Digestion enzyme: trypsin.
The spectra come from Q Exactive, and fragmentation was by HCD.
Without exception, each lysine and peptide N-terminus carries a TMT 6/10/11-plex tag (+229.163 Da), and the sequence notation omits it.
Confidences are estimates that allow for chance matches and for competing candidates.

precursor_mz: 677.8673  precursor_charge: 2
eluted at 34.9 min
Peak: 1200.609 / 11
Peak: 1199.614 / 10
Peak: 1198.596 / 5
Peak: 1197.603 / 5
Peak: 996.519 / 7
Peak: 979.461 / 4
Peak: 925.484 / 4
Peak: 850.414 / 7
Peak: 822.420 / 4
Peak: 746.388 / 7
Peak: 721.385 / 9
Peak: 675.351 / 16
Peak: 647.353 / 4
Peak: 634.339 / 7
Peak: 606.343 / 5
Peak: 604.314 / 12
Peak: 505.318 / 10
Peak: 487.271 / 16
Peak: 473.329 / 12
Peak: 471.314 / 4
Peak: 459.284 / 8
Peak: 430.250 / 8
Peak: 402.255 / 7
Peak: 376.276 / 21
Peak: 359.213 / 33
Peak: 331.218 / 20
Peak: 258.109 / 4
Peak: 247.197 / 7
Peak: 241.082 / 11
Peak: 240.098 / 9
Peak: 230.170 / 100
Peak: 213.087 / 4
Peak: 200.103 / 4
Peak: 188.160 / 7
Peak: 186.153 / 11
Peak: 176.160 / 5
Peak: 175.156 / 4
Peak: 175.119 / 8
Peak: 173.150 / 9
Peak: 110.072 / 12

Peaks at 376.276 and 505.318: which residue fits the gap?
Observed difference: 129.042. Matching residue: glutamate (E). Residue mass: 129.043.

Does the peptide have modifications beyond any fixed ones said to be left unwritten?
None to report.

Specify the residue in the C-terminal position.
The residue is lysine (K).

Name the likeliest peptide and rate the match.
1. EAGFSEEK [almost certain]

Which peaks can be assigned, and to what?
230.170,whole tag
331.218,a1
359.213,b1
376.276,y1
402.255,a2
430.250,b2
487.271,b3
505.318,y2
606.343,a4
634.339,b4
822.420,a6
850.414,b6
925.484,y6
979.461,b7
996.519,y7